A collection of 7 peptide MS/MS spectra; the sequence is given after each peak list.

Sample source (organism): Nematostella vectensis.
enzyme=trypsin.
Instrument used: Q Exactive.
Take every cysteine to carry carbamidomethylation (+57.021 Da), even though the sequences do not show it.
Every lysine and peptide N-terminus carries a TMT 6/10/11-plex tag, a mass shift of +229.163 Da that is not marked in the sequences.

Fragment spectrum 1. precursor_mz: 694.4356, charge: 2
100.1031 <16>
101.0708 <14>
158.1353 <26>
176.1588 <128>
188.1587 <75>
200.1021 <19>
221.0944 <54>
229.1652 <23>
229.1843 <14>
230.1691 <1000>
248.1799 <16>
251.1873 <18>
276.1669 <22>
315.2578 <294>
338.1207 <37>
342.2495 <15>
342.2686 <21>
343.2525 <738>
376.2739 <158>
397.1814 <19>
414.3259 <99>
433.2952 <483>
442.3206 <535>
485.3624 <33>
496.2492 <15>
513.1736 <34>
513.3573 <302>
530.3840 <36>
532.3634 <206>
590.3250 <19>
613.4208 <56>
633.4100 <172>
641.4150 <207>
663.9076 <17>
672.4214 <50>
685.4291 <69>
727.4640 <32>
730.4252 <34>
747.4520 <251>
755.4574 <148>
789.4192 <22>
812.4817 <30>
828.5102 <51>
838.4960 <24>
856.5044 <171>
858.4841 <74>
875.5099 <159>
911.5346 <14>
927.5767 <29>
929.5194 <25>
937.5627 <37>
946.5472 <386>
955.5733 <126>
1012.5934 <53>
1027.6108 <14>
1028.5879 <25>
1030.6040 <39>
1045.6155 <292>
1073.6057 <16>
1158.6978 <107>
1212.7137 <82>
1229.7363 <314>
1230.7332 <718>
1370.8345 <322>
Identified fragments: 376.2739 = y1 +K | 433.2952 = y2 +G | 532.3634 = y3 +V | 633.4100 = y4 +T | 747.4520 = y5 +N | 875.5099 = y6 +Q | 946.5472 = y7 +A | 1045.6155 = y8 +V | 343.2525 = b1 +L | 442.3206 = b2 +V | 513.3573 = b3 +A | 641.4150 = b4 +Q | 755.4574 = b5 +N | 856.5044 = b6 +T | 955.5733 = b7 +V | 1012.5934 = b8 +G | 730.4252 = y5-17 | 858.4841 = y6-17 | 929.5194 = y7-17 | 1027.6108 = y8-18 | 1028.5879 = y8-17 | 838.4960 = b6-18 | 937.5627 = b7-18 | 315.2578 = a1 | 414.3259 = a2 | 485.3624 = a3 | 613.4208 = a4 | 727.4640 = a5 | 828.5102 = a6 | 927.5767 = a7 | 685.4291 = precursor-18^2 | 200.1021 = internal AQ | 101.0708 = imm. Q | 230.1691 = tag ion
First choice: LVAQNTVGK (firm, 99%)
Elemental formula: C56[13C]8H112N14[15N]2O17
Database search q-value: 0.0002
Taxon: Nematostella vectensis
Neutral mass: 1386.857 Da

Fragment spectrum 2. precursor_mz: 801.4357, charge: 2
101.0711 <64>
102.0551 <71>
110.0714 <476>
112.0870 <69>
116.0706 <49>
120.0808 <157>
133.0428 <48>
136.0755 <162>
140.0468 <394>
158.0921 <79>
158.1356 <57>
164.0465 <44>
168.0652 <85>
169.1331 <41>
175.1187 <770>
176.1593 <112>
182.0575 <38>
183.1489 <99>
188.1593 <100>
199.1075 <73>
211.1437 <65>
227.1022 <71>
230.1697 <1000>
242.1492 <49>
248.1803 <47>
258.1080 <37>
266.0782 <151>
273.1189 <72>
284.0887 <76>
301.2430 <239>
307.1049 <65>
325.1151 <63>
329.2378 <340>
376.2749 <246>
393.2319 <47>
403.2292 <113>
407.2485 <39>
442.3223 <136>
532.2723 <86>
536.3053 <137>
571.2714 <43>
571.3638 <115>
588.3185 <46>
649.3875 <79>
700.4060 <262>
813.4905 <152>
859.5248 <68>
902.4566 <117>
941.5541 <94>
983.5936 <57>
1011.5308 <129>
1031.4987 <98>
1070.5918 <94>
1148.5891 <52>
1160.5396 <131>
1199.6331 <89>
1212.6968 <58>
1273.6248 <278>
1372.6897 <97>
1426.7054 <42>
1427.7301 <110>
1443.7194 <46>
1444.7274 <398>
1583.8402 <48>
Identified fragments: 175.1187 = y1 +R | 403.2292 = y3 +LD | 532.2723 = y4 +E | 902.4566 = y7 +LQE | 1031.4987 = y8 +E | 1160.5396 = y9 +E | 1273.6248 = y10 +I | 329.2378 = b1 +V | 442.3223 = b2 +I | 571.3638 = b3 +E | 700.4060 = b4 +E | 813.4905 = b5 +L | 941.5541 = b6 +Q | 1070.5918 = b7 +E | 1199.6331 = b8 +E | 158.0921 = y1-17 | 273.1189 = y2-17 | 301.2430 = a1 | 101.0711 = imm. Q | 102.0551 = imm. E | 112.0870 = imm. R-17 | 230.1697 = tag ion
First choice: VIEELQEELDR (firm, 99%)
Elemental formula: C66[13C]4H117N16[15N]O25
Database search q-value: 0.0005
Taxon: Nematostella vectensis
Neutral mass: 1600.857 Da

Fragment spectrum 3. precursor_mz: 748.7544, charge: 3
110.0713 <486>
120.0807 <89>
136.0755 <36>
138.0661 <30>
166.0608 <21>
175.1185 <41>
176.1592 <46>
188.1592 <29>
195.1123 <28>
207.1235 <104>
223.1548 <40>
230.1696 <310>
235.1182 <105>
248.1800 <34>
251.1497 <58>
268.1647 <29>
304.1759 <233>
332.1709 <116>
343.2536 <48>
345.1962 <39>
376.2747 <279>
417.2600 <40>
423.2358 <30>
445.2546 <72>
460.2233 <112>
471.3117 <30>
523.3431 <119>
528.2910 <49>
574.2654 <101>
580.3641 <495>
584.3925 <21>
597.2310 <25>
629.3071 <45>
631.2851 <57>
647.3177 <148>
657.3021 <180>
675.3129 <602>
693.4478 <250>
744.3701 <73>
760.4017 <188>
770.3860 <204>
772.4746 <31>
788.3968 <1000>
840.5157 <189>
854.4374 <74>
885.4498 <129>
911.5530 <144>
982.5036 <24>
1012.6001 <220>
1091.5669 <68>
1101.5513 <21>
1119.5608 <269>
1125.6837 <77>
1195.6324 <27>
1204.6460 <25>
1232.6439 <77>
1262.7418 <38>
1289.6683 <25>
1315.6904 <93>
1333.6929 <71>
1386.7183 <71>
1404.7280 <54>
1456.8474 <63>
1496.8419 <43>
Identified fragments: 376.2747 = y1 +K | 523.3431 = y2 +F | 580.3641 = y3 +G | 693.4478 = y4 +I | 840.5157 = y5 +F | 911.5530 = y6 +A | 1012.6001 = y7 +T | 1125.6837 = y8 +L | 1262.7418 = y9 +H | 1456.8474 = y11 +PP | 345.1962 = b1 +D | 460.2233 = b2 +D | 574.2654 = b3 +N | 675.3129 = b4 +T | 788.3968 = b5 +L | 885.4498 = b6 +P | 982.5036 = b7 +P | 1119.5608 = b8 +H | 1232.6439 = b9 +L | 1333.6929 = b10 +T | 1404.7280 = b11 +A | 657.3021 = b4-18 | 770.3860 = b5-18 | 1101.5513 = b8-18 | 1315.6904 = b10-18 | 1386.7183 = b11-18 | 647.3177 = a4 | 760.4017 = a5 | 1091.5669 = a8 | 1204.6460 = a9 | 195.1123 = internal PP | 207.1235 = internal PH-28 | 223.1548 = internal HL-28 | 235.1182 = internal PH | 251.1497 = internal HL | 332.1709 = internal PPH | 423.2358 = internal HLTA | 445.2546 = internal LPPH | 110.0713 = imm. H | 120.0807 = imm. F | 230.1696 = tag ion
First choice: DDNTLPPHLTAFIGFK (firm, 99%)
Elemental formula: C99[13C]8H164N22[15N]2O28
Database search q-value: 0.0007
Neutral mass: 2243.241 Da

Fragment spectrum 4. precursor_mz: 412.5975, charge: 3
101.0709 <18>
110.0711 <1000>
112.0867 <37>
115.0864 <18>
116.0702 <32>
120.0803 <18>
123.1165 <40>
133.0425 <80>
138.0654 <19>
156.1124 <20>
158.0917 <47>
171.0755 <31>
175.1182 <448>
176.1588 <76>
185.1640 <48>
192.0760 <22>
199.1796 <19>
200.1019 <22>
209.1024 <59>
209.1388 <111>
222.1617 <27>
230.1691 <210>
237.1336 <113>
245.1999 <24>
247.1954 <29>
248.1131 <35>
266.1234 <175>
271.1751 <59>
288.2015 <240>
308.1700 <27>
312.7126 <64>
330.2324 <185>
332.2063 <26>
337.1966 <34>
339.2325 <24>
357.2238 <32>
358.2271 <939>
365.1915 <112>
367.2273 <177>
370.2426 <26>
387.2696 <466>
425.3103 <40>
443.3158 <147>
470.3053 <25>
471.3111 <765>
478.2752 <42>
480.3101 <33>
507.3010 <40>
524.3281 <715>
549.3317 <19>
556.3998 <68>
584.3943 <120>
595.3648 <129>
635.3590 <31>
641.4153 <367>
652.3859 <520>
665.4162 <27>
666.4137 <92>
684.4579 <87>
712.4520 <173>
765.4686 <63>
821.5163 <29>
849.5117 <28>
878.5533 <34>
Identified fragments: 175.1182 = y1 +R | 288.2015 = y2 +L | 387.2696 = y3 +V | 524.3281 = y4 +H | 595.3648 = y5 +A | 652.3859 = y6 +G | 765.4686 = y7 +I | 878.5533 = y8 +L | 358.2271 = b1 +Q | 471.3111 = b2 +L | 584.3943 = b3 +I | 641.4153 = b4 +G | 712.4520 = b5 +A | 849.5117 = b6 +H | 158.0917 = y1-17 | 271.1751 = y2-17 | 370.2426 = y3-17 | 507.3010 = y4-17 | 635.3590 = y6-17 | 330.2324 = a1 | 443.3158 = a2 | 556.3998 = a3 | 684.4579 = a5 | 821.5163 = a6 | 209.1024 = internal AH | 209.1388 = internal HV-28 | 237.1336 = internal HV | 266.1234 = internal GAH | 308.1700 = internal AHV | 365.1915 = internal GAHV | 101.0709 = imm. Q | 110.0711 = imm. H | 112.0867 = imm. R-17 | 230.1691 = tag ion
First choice: QLIGAHVLR (firm, 99%)
Elemental formula: C53[13C]4H99N16[15N]O13
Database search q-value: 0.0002
Taxon: Nematostella vectensis
Neutral mass: 1234.771 Da

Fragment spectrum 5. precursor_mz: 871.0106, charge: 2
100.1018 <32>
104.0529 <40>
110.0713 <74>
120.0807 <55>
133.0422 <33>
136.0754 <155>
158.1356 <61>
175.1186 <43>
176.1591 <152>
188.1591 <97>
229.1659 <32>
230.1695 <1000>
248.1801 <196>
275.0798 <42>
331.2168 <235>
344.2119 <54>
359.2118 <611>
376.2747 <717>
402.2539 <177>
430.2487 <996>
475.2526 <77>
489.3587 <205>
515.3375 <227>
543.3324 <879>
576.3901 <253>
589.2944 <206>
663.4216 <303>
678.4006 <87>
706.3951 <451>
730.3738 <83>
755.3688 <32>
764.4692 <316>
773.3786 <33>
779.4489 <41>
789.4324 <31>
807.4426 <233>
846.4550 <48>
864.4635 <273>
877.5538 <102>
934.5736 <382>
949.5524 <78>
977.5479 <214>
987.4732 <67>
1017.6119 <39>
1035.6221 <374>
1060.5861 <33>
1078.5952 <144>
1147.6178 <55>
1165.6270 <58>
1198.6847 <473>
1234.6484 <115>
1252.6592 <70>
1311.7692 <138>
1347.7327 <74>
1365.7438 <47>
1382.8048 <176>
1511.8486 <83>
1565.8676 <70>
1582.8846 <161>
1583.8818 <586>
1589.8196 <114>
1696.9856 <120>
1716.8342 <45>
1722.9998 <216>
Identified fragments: 376.2747 = y1 +K | 489.3587 = y2 +I | 576.3901 = y3 +S | 663.4216 = y4 +S | 764.4692 = y5 +T | 877.5538 = y6 +L | 934.5736 = y7 +G | 1035.6221 = y8 +T | 1198.6847 = y9 +Y | 1311.7692 = y10 +I | 1382.8048 = y11 +A | 359.2118 = b1 +E | 430.2487 = b2 +A | 543.3324 = b3 +I | 706.3951 = b4 +Y | 807.4426 = b5 +T | 864.4635 = b6 +G | 977.5479 = b7 +L | 1078.5952 = b8 +T | 1165.6270 = b9 +S | 1252.6592 = b10 +S | 1365.7438 = b11 +I | 1017.6119 = y8-18 | 789.4324 = b5-18 | 846.4550 = b6-18 | 1060.5861 = b8-18 | 1147.6178 = b9-18 | 1234.6484 = b10-18 | 1347.7327 = b11-18 | 331.2168 = a1 | 402.2539 = a2 | 515.3375 = a3 | 678.4006 = a4 | 779.4489 = a5 | 949.5524 = a7 | 136.0754 = imm. Y | 230.1695 = tag ion
First choice: EAIYTGLTSSIK (firm, 99%)
Elemental formula: C73[13C]8H135N15[15N]2O24
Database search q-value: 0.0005
Neutral mass: 1740.007 Da

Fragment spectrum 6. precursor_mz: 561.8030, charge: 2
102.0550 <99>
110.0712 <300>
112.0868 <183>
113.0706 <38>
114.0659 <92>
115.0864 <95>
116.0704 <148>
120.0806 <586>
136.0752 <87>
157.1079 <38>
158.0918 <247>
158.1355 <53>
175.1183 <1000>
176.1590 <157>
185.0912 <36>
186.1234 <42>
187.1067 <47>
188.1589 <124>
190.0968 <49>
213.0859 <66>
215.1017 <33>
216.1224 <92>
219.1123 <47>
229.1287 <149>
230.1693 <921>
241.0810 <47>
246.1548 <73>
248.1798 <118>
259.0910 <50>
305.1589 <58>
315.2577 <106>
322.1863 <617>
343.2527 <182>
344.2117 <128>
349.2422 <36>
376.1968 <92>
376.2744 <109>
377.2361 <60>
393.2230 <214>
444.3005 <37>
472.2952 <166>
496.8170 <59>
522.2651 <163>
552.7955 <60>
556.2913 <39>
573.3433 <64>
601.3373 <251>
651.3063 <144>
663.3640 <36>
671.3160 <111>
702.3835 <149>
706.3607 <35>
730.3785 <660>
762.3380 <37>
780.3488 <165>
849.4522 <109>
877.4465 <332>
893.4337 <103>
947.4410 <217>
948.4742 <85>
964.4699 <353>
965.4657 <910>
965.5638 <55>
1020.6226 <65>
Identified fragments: 175.1183 = y1 +R | 246.1548 = y2 +A | 393.2230 = y3 +F | 522.2651 = y4 +E | 651.3063 = y5 +E | 780.3488 = y6 +E | 343.2527 = b1 +L | 472.2952 = b2 +E | 601.3373 = b3 +E | 730.3785 = b4 +E | 877.4465 = b5 +F | 157.1079 = y1-18 | 158.0918 = y1-17 | 229.1287 = y2-17 | 376.1968 = y3-17 | 762.3380 = y6-18 | 315.2577 = a1 | 444.3005 = a2 | 573.3433 = a3 | 702.3835 = a4 | 849.4522 = a5 | 552.7955 = precursor-18^2 | 219.1123 = internal FA | 241.0810 = internal EE-18 | 259.0910 = internal EE | 102.0550 = imm. E | 112.0868 = imm. R-17 | 120.0806 = imm. F | 230.1693 = tag ion
First choice: LEEEFAR (firm, 99%)
Elemental formula: C47[13C]4H80N11[15N]O16
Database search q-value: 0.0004
Taxon: Nematostella vectensis
Neutral mass: 1121.591 Da

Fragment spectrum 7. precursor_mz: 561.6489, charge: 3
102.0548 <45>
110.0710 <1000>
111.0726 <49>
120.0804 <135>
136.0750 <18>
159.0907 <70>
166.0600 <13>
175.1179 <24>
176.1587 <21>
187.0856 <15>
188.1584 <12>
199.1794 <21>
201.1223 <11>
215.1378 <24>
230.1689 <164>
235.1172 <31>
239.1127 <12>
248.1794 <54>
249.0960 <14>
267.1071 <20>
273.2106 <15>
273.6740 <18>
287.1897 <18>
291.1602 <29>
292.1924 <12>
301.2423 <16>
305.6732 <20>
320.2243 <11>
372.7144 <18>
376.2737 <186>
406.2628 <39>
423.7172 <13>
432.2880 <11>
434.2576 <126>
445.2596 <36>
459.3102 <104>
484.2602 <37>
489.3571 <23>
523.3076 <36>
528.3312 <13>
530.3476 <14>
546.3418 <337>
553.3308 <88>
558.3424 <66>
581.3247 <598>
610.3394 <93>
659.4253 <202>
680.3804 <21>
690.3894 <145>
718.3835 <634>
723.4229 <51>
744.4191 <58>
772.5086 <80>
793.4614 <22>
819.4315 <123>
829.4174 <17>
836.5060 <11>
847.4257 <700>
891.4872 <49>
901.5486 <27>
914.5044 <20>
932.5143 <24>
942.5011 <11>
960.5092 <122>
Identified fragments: 376.2737 = y1 +K | 523.3076 = y2 +M(ox) | 610.3394 = y3 +S | 305.6732 = y3^2 | 723.4229 = y4 +L | 836.5060 = y5 +L | 287.1897 = b1 +G | 434.2576 = b2 +F | 581.3247 = b3 +F | 718.3835 = b4 +H | 847.4257 = b5 +E | 960.5092 = b6 +L | 459.3102 = y2-64 | 546.3418 = y3-64 | 273.6740 = y3-64^2 | 659.4253 = y4-64 | 772.5086 = y5-64 | 901.5486 = y6-64 | 829.4174 = b5-18 | 942.5011 = b6-18 | 406.2628 = a2 | 553.3308 = a3 | 690.3894 = a4 | 819.4315 = a5 | 932.5143 = a6 | 201.1223 = internal LS | 239.1127 = internal HE-28 | 249.0960 = internal HE-18 | 267.1071 = internal HE | 102.0548 = imm. E | 110.0710 = imm. H | 120.0804 = imm. F | 230.1689 = tag ion | 111.0726 = imm. H isotope
First choice: GFFHELLSM(ox)K (firm, 99%)
Elemental formula: C73[13C]8H125N15[15N]2O19S
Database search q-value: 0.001
Taxon: Nematostella vectensis
Neutral mass: 1681.925 Da